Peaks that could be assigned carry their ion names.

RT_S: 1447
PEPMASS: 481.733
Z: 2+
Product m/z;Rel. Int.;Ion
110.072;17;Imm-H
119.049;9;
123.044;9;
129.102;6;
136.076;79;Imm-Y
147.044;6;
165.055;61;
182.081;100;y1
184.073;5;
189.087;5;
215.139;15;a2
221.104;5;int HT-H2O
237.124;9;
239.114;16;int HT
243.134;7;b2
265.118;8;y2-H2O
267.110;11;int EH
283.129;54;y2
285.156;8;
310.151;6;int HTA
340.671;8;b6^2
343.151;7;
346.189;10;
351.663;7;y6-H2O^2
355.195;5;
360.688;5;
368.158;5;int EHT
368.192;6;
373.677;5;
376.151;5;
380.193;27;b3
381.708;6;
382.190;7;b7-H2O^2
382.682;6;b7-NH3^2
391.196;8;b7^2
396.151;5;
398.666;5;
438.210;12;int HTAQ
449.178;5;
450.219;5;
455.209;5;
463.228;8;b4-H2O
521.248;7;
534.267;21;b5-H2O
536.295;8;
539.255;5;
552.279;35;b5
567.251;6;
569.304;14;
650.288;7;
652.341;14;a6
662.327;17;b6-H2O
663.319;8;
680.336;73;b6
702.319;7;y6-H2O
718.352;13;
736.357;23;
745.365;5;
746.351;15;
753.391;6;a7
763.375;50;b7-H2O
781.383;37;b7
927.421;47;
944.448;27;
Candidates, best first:
  LEHTAQTY 0.99
Modified residues: none; Formula: C42H63N11O15; Share of listed intensity explained: 64%; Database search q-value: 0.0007; Source protein: E3 ubiquitin-protein ligase UBR5 (UBR5, O95071); Measured neutral mass: 961.451 Da; Stretches of unproven order: L1-E2, T4-A5

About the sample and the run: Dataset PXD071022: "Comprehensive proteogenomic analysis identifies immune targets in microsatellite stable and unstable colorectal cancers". Material from Homo sapiens was analysed. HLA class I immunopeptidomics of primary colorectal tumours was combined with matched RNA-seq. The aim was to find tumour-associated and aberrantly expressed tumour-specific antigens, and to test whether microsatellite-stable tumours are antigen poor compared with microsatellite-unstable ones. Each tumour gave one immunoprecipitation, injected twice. Conditions of this sample: material: primary tumor tissue (large intestine); clinical group: colorectal adenocarcinoma; extract: HLA class I peptides (W6/32 immunoprecipitation). The peptides were measured without protease digestion. Acquisition instrument: Orbitrap Ascend.